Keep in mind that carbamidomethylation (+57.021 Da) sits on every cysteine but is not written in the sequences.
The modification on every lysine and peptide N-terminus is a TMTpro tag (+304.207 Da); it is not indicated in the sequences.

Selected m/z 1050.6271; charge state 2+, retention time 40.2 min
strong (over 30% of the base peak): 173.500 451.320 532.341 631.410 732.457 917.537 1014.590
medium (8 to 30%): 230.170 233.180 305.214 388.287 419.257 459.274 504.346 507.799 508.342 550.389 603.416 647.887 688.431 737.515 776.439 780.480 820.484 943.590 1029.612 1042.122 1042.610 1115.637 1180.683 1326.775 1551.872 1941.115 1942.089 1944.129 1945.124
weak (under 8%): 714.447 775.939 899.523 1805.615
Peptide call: NIVTPRTPPPSQGK
Match probability: 0.99
Mods: only the fixed ones | Chemical formula: C81[13C]14H160N22[15N]4O26 | Mass error: +2.3 ppm | Share of listed intensity explained: 60% | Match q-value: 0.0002 | Protein: Myelin basic protein (Mbp, P02688) | Protein positions: 116-129 | Organism: Rattus norvegicus | Observed mass: 2099.240 Da
Ions assigned: 305.214: whole tag; 419.257: b1; 451.320: y1; 504.346: a2; 507.799: y7^2; 508.342: y2; 532.341: b2; 603.416: a3; 631.410: b3; 714.447: b4-H2O; 732.457: b4; 776.439: y12-NH3^2; 820.484: y5; 899.523: y6-H2O; 917.537: y6; 1014.590: y7; 1115.637: y8; 1551.872: y12-NH3

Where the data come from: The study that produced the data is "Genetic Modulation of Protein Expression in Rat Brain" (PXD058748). The analysed material came from Rattus norvegicus. Conditions of this sample: material: whole brain. The proteins were cleaved with trypsin. These are HCD spectra acquired on Orbitrap Fusion.